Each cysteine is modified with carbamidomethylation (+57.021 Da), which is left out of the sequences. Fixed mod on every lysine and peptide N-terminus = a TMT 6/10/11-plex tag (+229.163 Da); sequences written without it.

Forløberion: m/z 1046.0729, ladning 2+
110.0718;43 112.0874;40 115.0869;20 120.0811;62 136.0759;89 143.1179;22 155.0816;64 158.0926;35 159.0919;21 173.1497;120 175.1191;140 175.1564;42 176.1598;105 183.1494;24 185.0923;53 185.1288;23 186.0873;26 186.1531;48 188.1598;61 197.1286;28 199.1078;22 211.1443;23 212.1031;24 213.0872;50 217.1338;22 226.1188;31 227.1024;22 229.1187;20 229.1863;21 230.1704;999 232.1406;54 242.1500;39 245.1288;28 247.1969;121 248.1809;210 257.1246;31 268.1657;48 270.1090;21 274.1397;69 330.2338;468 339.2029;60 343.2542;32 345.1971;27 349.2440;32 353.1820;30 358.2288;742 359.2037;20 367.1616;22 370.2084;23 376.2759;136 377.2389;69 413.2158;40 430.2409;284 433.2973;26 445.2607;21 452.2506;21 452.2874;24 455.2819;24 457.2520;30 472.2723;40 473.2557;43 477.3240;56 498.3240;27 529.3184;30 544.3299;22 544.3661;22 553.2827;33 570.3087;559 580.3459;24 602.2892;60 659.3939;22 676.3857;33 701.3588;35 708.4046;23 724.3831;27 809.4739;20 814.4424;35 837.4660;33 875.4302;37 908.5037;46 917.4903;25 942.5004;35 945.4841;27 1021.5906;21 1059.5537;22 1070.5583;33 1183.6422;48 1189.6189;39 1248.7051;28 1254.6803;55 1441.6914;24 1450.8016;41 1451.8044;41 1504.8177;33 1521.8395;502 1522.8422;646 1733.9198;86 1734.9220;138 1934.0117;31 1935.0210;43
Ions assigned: 274.14 y3 | 430.24 y4 | 602.29 y6 | 701.36 y7 | 814.44 y8 | 942.50 y9 | 1070.56 y10 | 1183.64 y11 | 1254.68 y12 | 1521.84 y15 | 1733.92 y17 | 358.23 b1 | 455.28 b2 | 570.31 b3 | 724.38 b5 | 837.47 b6 | 908.50 b7 | 1021.59 b8 | 413.22 y4-NH3 | 1504.82 y15-NH3 | 553.28 b3-NH3 | 330.23 a1 | 809.47 a6 | 242.15 internal GLA | 268.17 internal PGL | 270.11 internal DPG | 339.20 internal PGLA | 367.16 internal PDPG | 370.21 internal LQQ | 452.29 internal PGLAL | 580.35 internal PGLALQ | 112.09 imm. R-NH3 | 230.17 tag ion | 1522.84 y15 13C | 1734.92 y17 13C
Suggested sequence: QPDPGLALQQLVGDRPSA
P(correct): 0.99
Modified residues: only the fixed ones | Elemental formula: C88[13C]4H152N25[15N]O29 | Calculated mass: 2090.1323 Da | Error: -0.5 ppm | Intensity explained: 66% | Bonds covered: 13 of 17 | Order not fixed by the main ion series: P4-G5, G13-D14, P16-A18

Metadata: Source species: Synechococcus elongatus PCC 7942 = FACHB-805. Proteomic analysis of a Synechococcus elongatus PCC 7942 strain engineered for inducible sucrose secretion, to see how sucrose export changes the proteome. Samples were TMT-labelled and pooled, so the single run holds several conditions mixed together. Recorded for this sample: strain: PCC 7942. Proteins were cut into peptides with trypsin. Run on Q Exactive HF.